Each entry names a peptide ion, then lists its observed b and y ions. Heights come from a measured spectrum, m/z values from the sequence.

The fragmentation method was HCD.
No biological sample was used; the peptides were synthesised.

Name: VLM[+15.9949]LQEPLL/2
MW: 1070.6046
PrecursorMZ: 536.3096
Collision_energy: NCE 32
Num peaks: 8
132.102 833 y1
213.160 189 b2
245.186 319 y2
342.239 300 y3
360.195 499 b3
473.279 204 b4
601.338 209 b5
730.380 999 b6

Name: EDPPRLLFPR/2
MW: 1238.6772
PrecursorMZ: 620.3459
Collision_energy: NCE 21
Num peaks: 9
175.119 2 y1
272.172 1 y2
419.240 1 y3
498.311 999 y8 2+
555.825 21 y9 2+
595.283 1 b5
645.408 1 y5
821.452 1 b7
968.520 2 b8

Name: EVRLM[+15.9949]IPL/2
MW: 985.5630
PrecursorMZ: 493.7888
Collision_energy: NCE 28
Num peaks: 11
132.102 5 y1
229.155 999 y2
323.173 43 b5 2+
342.239 25 y3
379.715 15 b6 2+
385.219 7 b3
428.241 25 b7 2+
498.303 7 b4
645.339 122 b5
758.423 419 b6
855.476 1 b7